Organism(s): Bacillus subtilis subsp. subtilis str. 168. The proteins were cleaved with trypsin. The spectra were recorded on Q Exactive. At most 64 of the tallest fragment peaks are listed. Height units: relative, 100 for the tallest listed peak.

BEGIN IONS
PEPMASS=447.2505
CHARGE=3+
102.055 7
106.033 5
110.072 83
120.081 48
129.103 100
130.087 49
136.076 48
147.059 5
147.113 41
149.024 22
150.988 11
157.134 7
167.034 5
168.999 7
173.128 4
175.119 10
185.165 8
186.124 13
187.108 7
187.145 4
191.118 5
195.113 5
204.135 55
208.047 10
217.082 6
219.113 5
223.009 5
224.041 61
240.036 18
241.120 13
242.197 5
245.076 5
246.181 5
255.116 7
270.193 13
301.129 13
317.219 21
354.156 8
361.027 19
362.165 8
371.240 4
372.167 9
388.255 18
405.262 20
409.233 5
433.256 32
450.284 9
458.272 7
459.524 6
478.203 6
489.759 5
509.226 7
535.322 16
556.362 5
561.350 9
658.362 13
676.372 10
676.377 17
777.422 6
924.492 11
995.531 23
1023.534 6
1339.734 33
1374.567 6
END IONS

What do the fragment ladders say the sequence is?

In neutral form, the 3+ precursor at m/z 447.2505 has a mass of 1338.730 Da.

We read the y series from the C-terminus, starting from water plus a proton (19.018):
y1 147.113: +128.095 = K
y2 204.135: +57.022 = G
y3 317.219: +113.084 = L/I
y4 388.255: +71.036 = A
y5 535.322: +147.067 = F
Gap between the last y ion and the whole peptide (MH+): 804.41 = a stretch of undetermined residues

b series from the N-terminal end, starting value H+ (1.007):
b2 270.193: +269.186 = tentatively L/I + R, order unknown
b3 433.256: +163.063 = Y
b4 561.350: +128.094 = K
b5 676.377: +115.027 = D
b(n) 1023.534: +347.157 = a stretch of undetermined residues
Last b -> MH+ - H2O (whole peptide): 298.19 = a stretch of undetermined residues

From b 676.377, y 535.322 and the neutral mass: 129.05 = E

Partial sequence: [269.186]YKDEFALGK. L = Leu or Ile.

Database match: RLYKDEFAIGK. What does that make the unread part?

269.186: RL, 269.185 by calculation
Total: 1338.730 Da calculated, 1338.730 Da from the precursor.

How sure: very high
Interpreted peaks: 129.103 -> y1-H2O, 204.135 -> y2, 130.087 -> y1-NH3, 120.081 -> immonium F, 136.076 -> immonium Y, 147.113 -> y1, 1339.734 -> prec, 433.256 -> b3, 995.531 -> a8, 317.219 -> y3, 405.262 -> a3, 388.255 -> y4, 676.377 -> b5, 535.322 -> y5, 658.362 -> b5-H2O, 186.124 -> y2-H2O, 270.193 -> b2, 561.350 -> b4, 102.055 -> immonium E, 187.108 -> y2-NH3, 1023.534 -> b8, 242.197 -> a2